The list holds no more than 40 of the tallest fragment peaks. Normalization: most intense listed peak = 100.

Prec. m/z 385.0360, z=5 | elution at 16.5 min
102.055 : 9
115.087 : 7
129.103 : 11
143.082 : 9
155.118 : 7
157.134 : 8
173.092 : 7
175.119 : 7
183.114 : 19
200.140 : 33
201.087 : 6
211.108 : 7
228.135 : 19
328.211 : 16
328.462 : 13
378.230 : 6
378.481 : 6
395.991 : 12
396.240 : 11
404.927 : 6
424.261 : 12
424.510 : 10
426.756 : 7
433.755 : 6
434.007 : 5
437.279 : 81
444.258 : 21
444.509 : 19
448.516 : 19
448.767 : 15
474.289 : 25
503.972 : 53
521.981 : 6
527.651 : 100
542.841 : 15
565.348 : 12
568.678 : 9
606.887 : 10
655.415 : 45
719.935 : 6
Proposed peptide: INLAAEPKVNRGKAGVKR [highly likely, 90%]
Modified residues: none; Precursor mass error: +2.9 ppm; Explained intensity: 62%; Cleavages seen: 8 of 17; From protein: Heterogeneous nuclear ribonucleoproteins C1/C2 (HNRNPC, P07910); Position in protein: 82-99; Protein's organism: Homo sapiens; Precursor neutral mass: 1920.144 Da
Fragment assignments: 175.119 is y1 | 542.841 is y10 2+ | 606.887 is y11 2+ | 404.927 is y11 3+ | 655.415 is y12 2+ | 437.279 is y12 3+ | 719.935 is y13 2+ | 503.972 is y14 3+ | 527.651 is y15 3+ | 565.348 is y16 3+ | 228.135 is b2 | 211.108 is b2-NH3 | 200.140 is a2 | 115.087 is int. AA-CO | 143.082 is int. AA | 173.092 is int. AE-CO | 201.087 is int. AE | 102.055 is imm(E)

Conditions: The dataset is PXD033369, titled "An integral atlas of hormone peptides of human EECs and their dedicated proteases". Sample source (organism): Homo sapiens. Conditions of this sample: genotype: wild type. Enzyme: none (no digestion step). Tandem mass spectra were obtained on Orbitrap Exploris 480.